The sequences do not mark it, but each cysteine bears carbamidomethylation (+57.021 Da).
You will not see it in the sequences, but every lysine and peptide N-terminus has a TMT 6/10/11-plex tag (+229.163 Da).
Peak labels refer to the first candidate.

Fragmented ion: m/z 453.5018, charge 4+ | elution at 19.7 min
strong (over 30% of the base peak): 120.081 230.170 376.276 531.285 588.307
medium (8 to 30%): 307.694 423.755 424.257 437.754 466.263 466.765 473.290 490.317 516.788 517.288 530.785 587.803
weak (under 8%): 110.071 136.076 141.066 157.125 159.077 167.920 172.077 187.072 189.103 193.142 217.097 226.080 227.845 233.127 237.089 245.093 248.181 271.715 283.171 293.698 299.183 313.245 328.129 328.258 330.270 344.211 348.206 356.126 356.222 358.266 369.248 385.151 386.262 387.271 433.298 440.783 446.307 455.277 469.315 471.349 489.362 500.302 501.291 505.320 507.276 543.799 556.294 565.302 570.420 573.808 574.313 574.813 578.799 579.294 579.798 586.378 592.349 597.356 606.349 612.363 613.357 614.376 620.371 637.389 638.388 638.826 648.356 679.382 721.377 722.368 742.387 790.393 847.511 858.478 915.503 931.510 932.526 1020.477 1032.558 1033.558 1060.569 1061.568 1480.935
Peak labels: imm(F) 120.08; imm(Y) 136.08; internal GE-CO 159.08; internal GE 187.07; cleaved tag 230.17; b3-NH3++ 299.18; b3++ 307.69; b4++ 356.22; y1-H2O 358.27; y1 376.28; b5++ 437.75; b6++ 466.26; y2-NH3 473.29; y2 490.32; b7++ 530.79; b8-H2O++ 578.80; b8-NH3++ 579.29; b8-NH3++ M+1 579.80; a3 586.38; b8++ 587.80; b3-NH3 597.36; b3 614.38; y3-NH3 620.37; y3 637.39; b6 931.51; b7 1060.57
First choice: RVEPYGENFNK, probability 0.99
Modified residues: only the fixed ones
Precursor error: +0.1 ppm
Matched intensity: 51%
Bonds covered: 8 of 10
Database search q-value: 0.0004
Protein match: Apolipoprotein A-IV (APOA4, P06727)

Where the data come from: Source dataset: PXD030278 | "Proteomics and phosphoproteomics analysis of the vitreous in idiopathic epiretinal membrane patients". The sample derives from Homo sapiens. Sample details: material: vitreous humor. Proteins were cut into peptides with trypsin. Which instrument and fragmentation? Orbitrap Exploris 480 and HCD.